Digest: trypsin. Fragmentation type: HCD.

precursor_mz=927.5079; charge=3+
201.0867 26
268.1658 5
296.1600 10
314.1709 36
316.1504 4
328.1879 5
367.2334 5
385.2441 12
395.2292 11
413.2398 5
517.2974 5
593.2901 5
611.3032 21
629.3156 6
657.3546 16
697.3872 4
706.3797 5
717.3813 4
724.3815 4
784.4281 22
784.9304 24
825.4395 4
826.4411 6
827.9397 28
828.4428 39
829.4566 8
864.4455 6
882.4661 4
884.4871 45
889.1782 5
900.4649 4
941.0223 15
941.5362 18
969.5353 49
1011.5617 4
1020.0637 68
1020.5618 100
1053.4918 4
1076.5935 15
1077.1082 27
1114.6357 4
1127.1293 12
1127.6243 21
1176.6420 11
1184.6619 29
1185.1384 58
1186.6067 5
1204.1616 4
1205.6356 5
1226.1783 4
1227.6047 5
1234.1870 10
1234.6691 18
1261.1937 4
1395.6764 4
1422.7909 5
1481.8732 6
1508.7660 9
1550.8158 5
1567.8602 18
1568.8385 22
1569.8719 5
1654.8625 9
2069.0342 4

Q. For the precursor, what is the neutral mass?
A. The m/z less the proton mass (1.00728), all multiplied by 3, is 2779.502 Da.

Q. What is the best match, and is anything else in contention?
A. EALVDTLTGILSPVQEVRAAAEEQIK
Certainty: secure, 99%

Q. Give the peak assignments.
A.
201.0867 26 b2
268.1658 5 unknown
296.1600 10 b3-H2O
314.1709 36 b3
316.1504 4 int VDT
328.1879 5 int LVD
367.2334 5 unknown
385.2441 12 a4
395.2292 11 b4-H2O
413.2398 5 b4
517.2974 5 y4
593.2901 5 unknown
611.3032 21 b6-H2O
629.3156 6 b6
657.3546 16 unknown
697.3872 4 unknown
706.3797 5 unknown
717.3813 4 y6
724.3815 4 b7-H2O
784.4281 22 y14²⁺
784.9304 24 y14²⁺ isotope
825.4395 4 b8-H2O
826.4411 6 unknown
827.9397 28 y15²⁺
828.4428 39 y15²⁺ isotope
829.4566 8 unknown
864.4455 6 unknown
882.4661 4 b9-H2O
884.4871 45 y16²⁺
889.1782 5 unknown
900.4649 4 b9
941.0223 15 y17²⁺
941.5362 18 unknown
969.5353 49 y18²⁺
1011.5617 4 y19-NH3²⁺
1020.0637 68 y19²⁺
1020.5618 100 y19²⁺ isotope
1053.4918 4 unknown
1076.5935 15 y20²⁺
1077.1082 27 unknown
1114.6357 4 y10
1127.1293 12 y21²⁺
1127.6243 21 y21²⁺ isotope
1176.6420 11 unknown
1184.6619 29 y22²⁺
1185.1384 58 unknown
1186.6067 5 unknown
1204.1616 4 unknown
1205.6356 5 unknown
1226.1783 4 unknown
1227.6047 5 unknown
1234.1870 10 y23²⁺
1234.6691 18 unknown
1261.1937 4 unknown
1395.6764 4 unknown
1422.7909 5 unknown
1481.8732 6 unknown
1508.7660 9 unknown
1550.8158 5 y14-NH3
1567.8602 18 y14
1568.8385 22 unknown
1569.8719 5 unknown
1654.8625 9 y15
2069.0342 4 unknown

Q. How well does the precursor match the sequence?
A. Calculated m/z: 927.5062; error: +1.8 ppm.

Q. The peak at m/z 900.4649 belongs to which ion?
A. The annotation at m/z 900.4649 is b9, which stands for the first 9 residues (EALVDTLTG), charge 1+.

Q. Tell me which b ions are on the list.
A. b2, b3, b4, b6 and b9.